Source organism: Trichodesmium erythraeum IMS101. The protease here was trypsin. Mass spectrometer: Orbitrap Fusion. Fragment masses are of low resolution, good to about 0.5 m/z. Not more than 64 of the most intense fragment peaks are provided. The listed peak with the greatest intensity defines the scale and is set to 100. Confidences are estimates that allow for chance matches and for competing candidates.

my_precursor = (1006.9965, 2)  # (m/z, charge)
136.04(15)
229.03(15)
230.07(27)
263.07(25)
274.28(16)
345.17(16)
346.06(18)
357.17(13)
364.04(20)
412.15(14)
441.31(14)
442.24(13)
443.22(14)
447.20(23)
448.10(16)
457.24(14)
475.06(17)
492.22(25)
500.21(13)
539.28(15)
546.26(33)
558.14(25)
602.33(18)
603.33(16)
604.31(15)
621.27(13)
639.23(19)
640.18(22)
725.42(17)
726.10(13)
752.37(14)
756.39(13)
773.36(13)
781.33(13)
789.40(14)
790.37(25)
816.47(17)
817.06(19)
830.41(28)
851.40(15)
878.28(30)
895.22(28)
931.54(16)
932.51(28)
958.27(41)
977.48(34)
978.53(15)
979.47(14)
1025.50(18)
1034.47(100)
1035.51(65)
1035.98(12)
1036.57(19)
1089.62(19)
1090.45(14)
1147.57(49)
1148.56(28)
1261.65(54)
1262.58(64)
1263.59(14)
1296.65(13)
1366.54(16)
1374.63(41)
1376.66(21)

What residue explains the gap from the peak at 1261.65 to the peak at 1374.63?
The gap equals 112.98 and corresponds to leucine or isoleucine (L/I), which has a residue mass of 113.08.

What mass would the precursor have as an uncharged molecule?
M = (m/z − 1.00728) × 2 = 2011.978 Da.

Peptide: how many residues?
Length: 18 residues.

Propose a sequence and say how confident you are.
M[Oxidation]DTQFINIGFGNIVSANR
P(correct): 0.99
Other contenders: none in contention

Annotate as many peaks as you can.
263.07,b2
346.06,b3-18
364.04,b3
447.20,y4
475.06,b4-17
492.22,b4
546.26,y5
621.27,b5-18
639.23,b5
752.37,b6
756.39,y7-17
773.36,y7
830.41,y8
977.48,y9
978.53,y9 iso1
979.47,b8
1034.47,y10
1035.51,y10 iso1
1147.57,y11
1148.56,y11 iso1
1261.65,y12
1374.63,y13

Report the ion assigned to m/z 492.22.
m/z 492.22: b4, the first 4 residues (MDTQ), charge 1+.

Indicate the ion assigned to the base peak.
Identity of m/z 1034.47: y10 - the last 10 residues (GFGNIVSANR), charge 1+.

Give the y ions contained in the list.
y4, y5, y7, y8, y9, y10, y11, y12 and y13.

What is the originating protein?
Putative regulatory protein Tery_2835 (Tery_2835, Q110R5), residues 1 to 18.